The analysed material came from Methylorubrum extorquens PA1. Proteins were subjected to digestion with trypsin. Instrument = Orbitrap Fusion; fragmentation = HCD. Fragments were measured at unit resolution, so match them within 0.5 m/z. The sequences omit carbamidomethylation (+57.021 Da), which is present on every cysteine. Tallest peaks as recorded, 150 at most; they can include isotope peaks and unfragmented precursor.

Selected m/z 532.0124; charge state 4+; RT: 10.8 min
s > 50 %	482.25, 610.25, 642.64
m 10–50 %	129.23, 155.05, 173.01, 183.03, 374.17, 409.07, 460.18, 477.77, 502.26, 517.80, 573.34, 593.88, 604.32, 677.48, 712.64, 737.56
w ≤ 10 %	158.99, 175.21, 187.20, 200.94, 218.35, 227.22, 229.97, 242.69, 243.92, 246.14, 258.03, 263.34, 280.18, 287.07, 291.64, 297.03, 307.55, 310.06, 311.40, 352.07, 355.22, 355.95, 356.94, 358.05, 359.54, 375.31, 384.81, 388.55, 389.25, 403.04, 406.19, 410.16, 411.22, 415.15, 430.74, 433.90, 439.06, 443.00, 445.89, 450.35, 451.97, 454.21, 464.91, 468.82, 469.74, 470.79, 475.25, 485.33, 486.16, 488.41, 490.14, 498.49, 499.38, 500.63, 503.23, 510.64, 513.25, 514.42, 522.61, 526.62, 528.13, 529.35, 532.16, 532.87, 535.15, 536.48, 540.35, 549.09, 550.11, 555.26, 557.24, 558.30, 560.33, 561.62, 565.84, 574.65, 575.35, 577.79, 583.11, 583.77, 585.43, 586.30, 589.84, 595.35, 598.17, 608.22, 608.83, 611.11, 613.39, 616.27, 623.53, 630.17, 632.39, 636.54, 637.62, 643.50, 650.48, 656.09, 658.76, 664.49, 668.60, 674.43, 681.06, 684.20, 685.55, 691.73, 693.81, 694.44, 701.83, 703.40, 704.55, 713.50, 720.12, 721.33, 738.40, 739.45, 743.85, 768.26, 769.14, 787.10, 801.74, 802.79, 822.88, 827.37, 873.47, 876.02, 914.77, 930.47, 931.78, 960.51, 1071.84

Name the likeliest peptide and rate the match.
EAPPEKSAEAGKGGDQAQQAR, probability 0.99

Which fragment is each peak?
175.21	y1
246.14	y2
374.17	y3
502.26	y4
573.34	y5
409.07	y7^2
873.47	y8
930.47	y9
593.88	y12^2
737.56	y15^2
610.25	y18^3
642.64	y19^3
739.45	b7
598.17	b12^2
183.03	b2-H2O
173.01	a2
503.23	y4 M+1

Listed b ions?
b7 and b12.